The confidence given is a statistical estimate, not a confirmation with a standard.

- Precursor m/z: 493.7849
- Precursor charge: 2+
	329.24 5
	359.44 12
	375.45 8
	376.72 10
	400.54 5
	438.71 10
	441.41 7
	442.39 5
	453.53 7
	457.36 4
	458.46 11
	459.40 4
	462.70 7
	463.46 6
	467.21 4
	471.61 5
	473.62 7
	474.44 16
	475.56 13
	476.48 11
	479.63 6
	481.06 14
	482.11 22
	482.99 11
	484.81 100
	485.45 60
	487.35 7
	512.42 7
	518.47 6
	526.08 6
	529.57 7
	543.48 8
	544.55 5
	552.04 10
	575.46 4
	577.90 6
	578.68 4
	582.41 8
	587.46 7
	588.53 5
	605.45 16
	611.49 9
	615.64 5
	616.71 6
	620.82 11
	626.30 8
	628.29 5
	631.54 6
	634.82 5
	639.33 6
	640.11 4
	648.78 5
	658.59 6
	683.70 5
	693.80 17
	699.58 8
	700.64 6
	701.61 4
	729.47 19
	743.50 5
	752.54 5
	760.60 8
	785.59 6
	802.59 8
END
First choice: QSLEAVALR
Est. probability: 95%
Lower-ranked matches: n/a
Mods: none
Monoisotopic mass: 985.5556 Da
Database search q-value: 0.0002
What each peak is: {"y3": 359.44, "y6": 658.59, "b7": 699.58, "b6-17": 611.49, "y4 or b4": 458.46, "precursor-18^2": 484.81}

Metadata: Organism: Selaginella moellendorffii. Sample conditions: run type: fraction series; material: green tissue; extract: native protein extract, size exclusion chromatography; fraction: SEC fraction 20. Protein cleavage by trypsin. Spectra from Orbitrap Fusion Lumos. Expect fragment mass errors of up to 0.5 m/z.